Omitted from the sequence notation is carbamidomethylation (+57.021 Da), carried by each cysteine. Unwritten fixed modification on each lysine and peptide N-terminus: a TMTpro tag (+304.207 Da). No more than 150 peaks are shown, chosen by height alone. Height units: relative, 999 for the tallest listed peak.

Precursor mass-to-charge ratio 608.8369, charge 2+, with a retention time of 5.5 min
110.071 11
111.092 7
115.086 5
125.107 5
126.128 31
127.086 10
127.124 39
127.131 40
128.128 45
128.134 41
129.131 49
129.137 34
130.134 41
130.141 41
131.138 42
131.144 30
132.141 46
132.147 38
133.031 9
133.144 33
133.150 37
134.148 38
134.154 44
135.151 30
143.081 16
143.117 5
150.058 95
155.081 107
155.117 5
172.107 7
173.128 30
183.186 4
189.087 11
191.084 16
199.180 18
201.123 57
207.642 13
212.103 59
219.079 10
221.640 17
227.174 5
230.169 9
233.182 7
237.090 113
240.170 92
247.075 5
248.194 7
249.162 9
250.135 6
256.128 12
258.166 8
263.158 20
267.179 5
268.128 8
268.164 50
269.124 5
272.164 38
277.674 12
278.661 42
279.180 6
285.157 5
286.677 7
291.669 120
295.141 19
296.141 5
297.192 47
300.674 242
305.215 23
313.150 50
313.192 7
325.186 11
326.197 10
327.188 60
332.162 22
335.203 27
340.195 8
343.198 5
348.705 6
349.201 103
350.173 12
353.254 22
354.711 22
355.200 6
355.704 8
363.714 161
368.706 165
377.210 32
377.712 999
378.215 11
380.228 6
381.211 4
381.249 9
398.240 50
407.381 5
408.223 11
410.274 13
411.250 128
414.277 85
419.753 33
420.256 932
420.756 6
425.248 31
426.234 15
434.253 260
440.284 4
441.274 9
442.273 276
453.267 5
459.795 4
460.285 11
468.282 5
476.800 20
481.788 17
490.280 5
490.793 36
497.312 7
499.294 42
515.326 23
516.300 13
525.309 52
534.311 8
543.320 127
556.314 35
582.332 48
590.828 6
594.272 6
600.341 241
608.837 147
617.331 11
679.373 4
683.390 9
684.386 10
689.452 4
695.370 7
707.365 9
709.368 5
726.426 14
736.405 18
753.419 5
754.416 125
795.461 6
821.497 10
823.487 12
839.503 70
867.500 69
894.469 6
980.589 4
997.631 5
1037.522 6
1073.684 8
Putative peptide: HTGPGLLSM [50%]; HTGPGILSM [50%]
Leucine and isoleucine cannot be told apart here.
Precursor neutral mass: 1215.659 Da
Matched peaks under the best match: 110.07 immonium H; 126.13 reporter ion; 127.09 internal GP-CO; 127.12 reporter ion; 127.13 reporter ion; 128.13 reporter ion; 128.13 reporter ion; 129.13 reporter ion; 129.14 reporter ion; 130.13 reporter ion; 130.14 reporter ion; 131.14 reporter ion; 131.14 reporter ion; 132.14 reporter ion; 132.15 reporter ion; 133.14 reporter ion; 133.15 reporter ion; 134.15 reporter ion; 134.15 reporter ion; 135.15 reporter ion; 150.06 y_1; 155.08 internal GP; 173.13 internal LS-CO; 199.18 internal LL-CO; 201.12 internal LS; 212.10 internal GPG; 219.08 y_2-H2O; 227.17 internal LL; 237.09 y_2; 256.13 internal TGP; 268.16 internal PGL; 305.22 tag ion; 313.15 internal TGPG; 325.19 internal GPGL; 332.16 y_3-H2O; 340.20 b_4-H2O 2+; 349.20 b_4 2+; 350.17 y_3; 368.71 b_5-H2O 2+; 377.71 b_5 2+; 378.22 b_5 2+ iso1; 381.25 internal PGLL; 414.28 a_1; 425.25 b_6-H2O 2+; 434.25 b_6 2+; 442.27 b_1; 468.28 internal PGLLS; 481.79 b_7-H2O 2+; 490.79 b_7 2+; 515.33 a_2; 525.31 b_2-H2O; 534.31 b_8 2+; 543.32 b_2; 582.33 b_3-H2O; 600.34 b_3; 608.84 precursor 2+; 617.33 y_6; 736.41 b_5-H2O; 754.42 b_5; 839.50 a_6; 867.50 b_6; 980.59 b_7

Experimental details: Sampled organism(s): Homo sapiens. Recorded for this sample: run type: fraction series; material: spinal cord tissue; extract: high-pH reversed-phase peptide fraction; fraction: 86. The protein sample was treated with trypsin for digestion. Instrument: Orbitrap Astral, HCD.